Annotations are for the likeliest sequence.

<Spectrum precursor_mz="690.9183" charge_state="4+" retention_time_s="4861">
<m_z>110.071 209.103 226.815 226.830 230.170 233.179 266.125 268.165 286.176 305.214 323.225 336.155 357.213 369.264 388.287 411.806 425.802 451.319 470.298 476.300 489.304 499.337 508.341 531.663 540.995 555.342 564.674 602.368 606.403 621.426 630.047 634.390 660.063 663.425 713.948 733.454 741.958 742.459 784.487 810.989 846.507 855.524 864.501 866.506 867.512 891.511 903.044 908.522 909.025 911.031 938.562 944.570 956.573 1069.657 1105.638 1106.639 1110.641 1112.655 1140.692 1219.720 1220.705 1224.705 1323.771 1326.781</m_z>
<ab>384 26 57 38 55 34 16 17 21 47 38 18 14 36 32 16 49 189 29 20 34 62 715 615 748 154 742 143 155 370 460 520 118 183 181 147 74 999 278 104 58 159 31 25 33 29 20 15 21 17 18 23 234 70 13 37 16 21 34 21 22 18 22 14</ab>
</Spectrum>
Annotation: y1 +K[TMTpro] 451.319, y2 +G 508.341, y3 +L 621.426, y4 +Y 784.487, y5 +A 855.524, y6 +T 956.573, y7 +I 1069.657, y8 +A 1140.692, b1²⁺ +[TMTpro]-K[TMTpro] 369.264, b2²⁺ +L 425.802, b3²⁺ +F 499.337, b5²⁺ +TL 606.403, b6²⁺ +N 663.425, b7²⁺ +T 713.948, b8²⁺ +G 742.459, b9²⁺ +H 810.989, b9³⁺ 540.995, b10²⁺ +A 846.507, b10³⁺ 564.674, b11²⁺ +I 903.044, b11³⁺ 602.368, y6-H2O 938.562, b8-H2O²⁺ 733.454, b12-H2O²⁺ 944.570, internal-HA 209.103, internal-GHA 266.125, internal-AIT-H2O 268.165, internal-AIT 286.176, internal-TAY 336.155, internal-AITA 357.213, Imm-H 110.071, intact tag 305.214
Call: [TMTpro]-K[TMTpro]LFTLNTGHAITAYLGK[TMTpro]
Match probability: 99%
Monoisotopic mass: 2759.6520 Da
Intensity explained: 70%
Bond coverage: 15 of 16
Residues the ladder does not order: T4-L5

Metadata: Digestion protease: trypsin. Acquisition was done on Orbitrap Fusion Lumos.